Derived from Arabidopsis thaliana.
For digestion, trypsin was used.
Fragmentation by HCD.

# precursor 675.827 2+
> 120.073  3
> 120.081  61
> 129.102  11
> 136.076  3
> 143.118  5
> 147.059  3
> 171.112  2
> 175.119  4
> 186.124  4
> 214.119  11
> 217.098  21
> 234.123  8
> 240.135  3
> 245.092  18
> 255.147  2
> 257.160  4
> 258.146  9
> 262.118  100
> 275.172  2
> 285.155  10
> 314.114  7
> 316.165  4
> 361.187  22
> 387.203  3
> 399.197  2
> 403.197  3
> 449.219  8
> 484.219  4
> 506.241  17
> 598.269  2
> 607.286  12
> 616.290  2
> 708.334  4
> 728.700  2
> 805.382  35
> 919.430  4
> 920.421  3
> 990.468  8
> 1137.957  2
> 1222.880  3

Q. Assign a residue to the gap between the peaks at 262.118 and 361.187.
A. They sit 99.069 apart, and that matches valine (V) (residue mass 99.068).

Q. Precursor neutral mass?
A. 1349.639 Da; that is (m/z − 1.00728) times 2.

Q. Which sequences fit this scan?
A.
1. FNVANPTTGC[+71.0371]QK, probability 0.90

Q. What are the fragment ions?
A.
262.118  b2
120.081  imm(F)
805.382  y7
361.187  b3
245.092  b2-NH3
506.241  y4
607.286  y5
129.102  y1-H2O
214.119  internal-NV
285.155  internal-NVA
258.146  y2-NH3
234.123  a2
449.219  y3
990.468  y9
143.118  internal-VA-CO
919.430  y8
708.334  y6
257.160  y2-H2O
186.124  internal-NV-CO
403.197  y7^2
275.172  y2
399.197  internal-NVAN
171.112  internal-VA

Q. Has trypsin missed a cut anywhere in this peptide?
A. No site was missed.

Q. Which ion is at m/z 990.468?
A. m/z 990.468 = y9; the last 9 residues (ANPTTGCQK), charge 1+.

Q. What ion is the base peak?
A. At m/z 262.118 the ion is b2, which denotes the first 2 residues (FN), charge 1+.

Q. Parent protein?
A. Small ribosomal subunit protein eS6z (RPS6A, O48549), residues 3 to 14; the same sequence is also encoded elsewhere (other genes: 4).